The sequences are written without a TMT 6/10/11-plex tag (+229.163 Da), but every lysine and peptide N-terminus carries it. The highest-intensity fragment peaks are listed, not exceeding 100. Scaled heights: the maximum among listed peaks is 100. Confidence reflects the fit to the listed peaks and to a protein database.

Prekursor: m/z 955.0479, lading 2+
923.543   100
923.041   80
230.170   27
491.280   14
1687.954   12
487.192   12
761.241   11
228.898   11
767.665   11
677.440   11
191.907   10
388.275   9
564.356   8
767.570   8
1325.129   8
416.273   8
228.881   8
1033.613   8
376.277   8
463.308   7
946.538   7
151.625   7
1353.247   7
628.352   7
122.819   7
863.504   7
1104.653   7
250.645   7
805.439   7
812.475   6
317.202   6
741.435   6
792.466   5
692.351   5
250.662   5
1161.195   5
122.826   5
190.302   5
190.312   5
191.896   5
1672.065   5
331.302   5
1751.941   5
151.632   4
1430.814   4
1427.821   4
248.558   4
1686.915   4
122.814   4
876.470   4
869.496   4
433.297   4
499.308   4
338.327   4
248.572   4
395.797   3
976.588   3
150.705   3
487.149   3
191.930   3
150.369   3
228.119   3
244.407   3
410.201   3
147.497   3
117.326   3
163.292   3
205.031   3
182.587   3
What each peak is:
| m/z | ion |
|---|---|
| 376.28 | y1+ |
| 463.31 | y2+ |
| 564.36 | y3+ |
| 677.44 | y4+ |
| 792.47 | y5+ |
| 863.50 | y6+ |
| 976.59 | y7+ |
| 1033.61 | y8+ |
| 1104.65 | y9+ |
| 317.20 | b1+ |
| 416.27 | b2+ |
| 692.35 | b4+ |
| 805.44 | b5+ |
| 876.47 | b6+ |
| 499.31 | b3-CH4SO+ |
| 628.35 | b4-CH4SO+ |
| 741.44 | b5-CH4SO+ |
| 812.48 | b6-CH4SO+ |
| 869.50 | b7-CH4SO+ |
| 388.28 | a2+ |
| 923.04 | parent-CH4SO++ |
| 230.17 | cleaved tag |
| 923.54 | parent-CH4SO++ M+1 |
Top candidate: SVM[Oxidation]ELAGIADITSK, probability 90%
Modifications: oxidation on M3
Molecular formula: C77[13C]8H147N17[15N]2O27S
Mass error: +8.8 ppm
Backbone bonds with an ion: 12 of 13
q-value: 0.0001
Measured neutral mass: 1908.081 Da

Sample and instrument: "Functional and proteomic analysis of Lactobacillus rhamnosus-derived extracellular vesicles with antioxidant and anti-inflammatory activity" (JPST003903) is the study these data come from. Origin (species): Lacticaseibacillus rhamnosus. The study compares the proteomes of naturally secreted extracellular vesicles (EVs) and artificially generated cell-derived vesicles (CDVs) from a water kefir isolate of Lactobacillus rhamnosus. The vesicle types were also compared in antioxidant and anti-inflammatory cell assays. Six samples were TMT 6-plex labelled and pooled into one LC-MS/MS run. Conditions of this sample: strain: BS-Pro-8 (KCTC 15876BP); material: bacterial vesicles (extracellular vesicles and cell-derived vesicles, pooled); method: TMT 6-plex, nano-LC C18, Orbitrap Exploris 480; tmt channels: extracellular vesicles and cell-derived vesicles. Digestion of the proteins employed trypsin. Ions fragmented via HCD.